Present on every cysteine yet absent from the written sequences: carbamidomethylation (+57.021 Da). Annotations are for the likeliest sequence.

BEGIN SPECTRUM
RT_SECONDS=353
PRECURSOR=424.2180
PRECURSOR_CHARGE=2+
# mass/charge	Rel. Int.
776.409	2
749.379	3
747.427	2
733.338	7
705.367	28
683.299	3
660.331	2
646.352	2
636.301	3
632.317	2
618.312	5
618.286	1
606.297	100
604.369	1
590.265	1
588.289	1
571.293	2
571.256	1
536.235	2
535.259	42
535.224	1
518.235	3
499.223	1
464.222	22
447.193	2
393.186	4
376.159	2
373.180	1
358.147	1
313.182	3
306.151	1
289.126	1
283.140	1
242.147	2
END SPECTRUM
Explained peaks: y2 = 306.15 | y3 = 393.19 | y4 = 464.22 | y5 = 535.26 | y6 = 606.30 | y7 = 705.37 | y8 = 776.41 | b3 = 242.15 | b4 = 313.18 | y2-NH3 = 289.13 | y3-NH3 = 376.16 | y4-NH3 = 447.19 | y5-NH3 = 518.24 | y6-H2O = 588.29
Leading candidate: AAVAAASMR - very likely, 90%
PTMs: none; Stretches of unproven order: M8-R9

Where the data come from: Enzyme used for proteolysis: trypsin.